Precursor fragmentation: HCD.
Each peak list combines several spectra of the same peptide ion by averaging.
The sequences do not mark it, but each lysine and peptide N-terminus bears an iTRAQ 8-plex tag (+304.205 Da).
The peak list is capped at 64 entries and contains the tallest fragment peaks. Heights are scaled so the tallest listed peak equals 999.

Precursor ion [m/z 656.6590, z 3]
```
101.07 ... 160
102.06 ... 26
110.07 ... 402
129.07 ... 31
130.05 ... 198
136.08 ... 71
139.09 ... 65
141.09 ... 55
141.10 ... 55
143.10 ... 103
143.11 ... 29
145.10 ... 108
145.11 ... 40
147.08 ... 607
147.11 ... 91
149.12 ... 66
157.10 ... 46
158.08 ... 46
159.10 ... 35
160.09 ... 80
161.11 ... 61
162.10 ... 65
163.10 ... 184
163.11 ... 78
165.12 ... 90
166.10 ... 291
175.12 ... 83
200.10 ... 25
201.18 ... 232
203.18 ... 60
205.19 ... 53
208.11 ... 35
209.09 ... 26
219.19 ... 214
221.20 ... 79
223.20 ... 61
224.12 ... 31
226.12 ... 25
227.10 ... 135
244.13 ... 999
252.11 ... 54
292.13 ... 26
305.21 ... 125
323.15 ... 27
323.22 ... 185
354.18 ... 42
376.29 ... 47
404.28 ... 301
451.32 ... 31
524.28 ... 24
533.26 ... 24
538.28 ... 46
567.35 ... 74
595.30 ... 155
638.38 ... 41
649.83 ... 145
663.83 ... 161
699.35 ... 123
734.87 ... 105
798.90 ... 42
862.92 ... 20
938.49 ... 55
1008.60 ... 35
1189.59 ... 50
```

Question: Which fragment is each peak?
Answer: 147.08 is y(1), 244.13 is y(2), 404.28 is b(1), 567.35 is b(2), 638.38 is b(3), 938.49 is b(6), 538.28 is b(7)²⁺, 1189.59 is b(8), 595.30 is b(8)²⁺, 663.83 is b(9)²⁺, 699.35 is b(10)²⁺, 734.87 is b(11)²⁺, 798.90 is b(12)²⁺, 862.92 is b(13)²⁺, 129.07 is y(1)-H2O, 130.05 is y(1)-NH3, 226.12 is y(2)-H2O, 227.10 is y(2)-NH3, 354.18 is y(3)-H2O, 376.29 is a(1), 200.10 is internal AQ, 224.12 is internal HN-CO, 252.11 is internal HN, 292.13 is internal YAG, 323.15 is internal NHA, 101.07 is immonium Q, 102.06 is immonium E, 110.07 is immonium H, 136.08 is immonium Y, 305.21 is intact tag

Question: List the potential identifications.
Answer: VYAGNEHNHAAQQPQ
Chance of being right: 0.99
Runners-up: none close

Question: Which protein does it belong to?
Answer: Large ribosomal subunit protein uL13 (rplM, P0AA10), residues 124 to 138.

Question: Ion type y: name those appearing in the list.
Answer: y1 and y2.

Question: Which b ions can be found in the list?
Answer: b1, b2, b3, b6, b7, b8, b9, b10, b11, b12 and b13.